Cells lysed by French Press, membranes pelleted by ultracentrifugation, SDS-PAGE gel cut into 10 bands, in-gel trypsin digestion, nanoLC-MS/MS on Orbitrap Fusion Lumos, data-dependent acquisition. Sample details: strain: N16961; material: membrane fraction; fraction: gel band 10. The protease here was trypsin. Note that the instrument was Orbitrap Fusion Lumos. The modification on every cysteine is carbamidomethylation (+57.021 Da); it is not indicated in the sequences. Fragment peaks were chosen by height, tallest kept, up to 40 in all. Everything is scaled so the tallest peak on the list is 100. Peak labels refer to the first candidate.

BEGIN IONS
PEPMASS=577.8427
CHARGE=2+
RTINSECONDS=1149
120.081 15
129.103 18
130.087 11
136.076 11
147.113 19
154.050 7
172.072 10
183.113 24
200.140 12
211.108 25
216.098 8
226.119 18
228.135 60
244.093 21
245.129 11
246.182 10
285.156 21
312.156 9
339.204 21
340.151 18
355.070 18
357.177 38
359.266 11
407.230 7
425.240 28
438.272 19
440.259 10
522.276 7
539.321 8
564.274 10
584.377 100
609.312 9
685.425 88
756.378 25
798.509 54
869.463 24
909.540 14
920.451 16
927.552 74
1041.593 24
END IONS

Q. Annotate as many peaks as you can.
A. y5 (584.377), y6 (685.425), y8 (927.552), b2 (228.135), y7 (798.509), b3 (357.177), b2-NH3 (211.108), y9 (1041.593), int(PQL) (339.204), int(NE) (244.093), y1 (147.113), int(PQLV) (438.272), y1-H2O (129.103), int(PQ) (226.119), b3-NH3 (340.151), y8-H2O (909.540), a2 (200.140), y3 (359.266), y1-NH3 (130.087), y2 (246.182), int(NE-CO) (216.098)

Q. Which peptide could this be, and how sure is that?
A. LNELTPQLVK [firm, 99%]